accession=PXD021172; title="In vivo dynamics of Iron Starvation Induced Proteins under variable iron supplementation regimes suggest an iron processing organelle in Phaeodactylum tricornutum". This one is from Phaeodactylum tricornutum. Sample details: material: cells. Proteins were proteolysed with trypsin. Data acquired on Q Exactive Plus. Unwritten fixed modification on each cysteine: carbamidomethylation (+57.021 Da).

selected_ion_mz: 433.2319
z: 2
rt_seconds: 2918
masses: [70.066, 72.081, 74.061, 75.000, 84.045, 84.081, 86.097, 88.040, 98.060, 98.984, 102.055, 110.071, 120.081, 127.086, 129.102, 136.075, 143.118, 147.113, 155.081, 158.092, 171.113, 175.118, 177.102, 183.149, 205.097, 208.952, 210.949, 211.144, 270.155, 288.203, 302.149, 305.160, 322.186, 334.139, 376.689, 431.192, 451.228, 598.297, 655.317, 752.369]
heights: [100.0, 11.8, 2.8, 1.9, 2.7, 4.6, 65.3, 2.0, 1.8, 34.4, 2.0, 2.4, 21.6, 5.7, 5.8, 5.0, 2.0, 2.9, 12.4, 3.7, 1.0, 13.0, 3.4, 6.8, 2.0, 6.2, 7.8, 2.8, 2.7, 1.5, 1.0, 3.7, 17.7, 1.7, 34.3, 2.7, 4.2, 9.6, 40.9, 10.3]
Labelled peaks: 175.118 (y1 +R), 322.186 (y2 +F), 451.228 (y3 +E), 598.297 (y4 +F), 655.317 (y5 +G), 752.369 (y6 +P), 376.689 (y6++), 211.144 (b2 +LP), 158.092 (y1-NH3), 305.160 (y2-NH3), 183.149 (a2), 127.086 (int PG-CO), 155.081 (int PG), 177.102 (int GF-CO), 205.097 (int GF), 302.149 (int PGF), 334.139 (int GFE), 431.192 (int PGFE), 70.066 (immonium P), 84.045 (immonium E-H2O), 86.097 (immonium L/I), 102.055 (immonium E), 120.081 (immonium F)
Shortlist:
1. LPGFEFR (99%)
Modifications: none | Precursor mass error: -0.2 ppm | Explained intensity: 79% | Backbone bonds with an ion: 6 of 6 | Protein match: Uncharacterized protein (PTTT1_LOCUS25114, A0A8J9T6N9) | Observed mass: 864.449 Da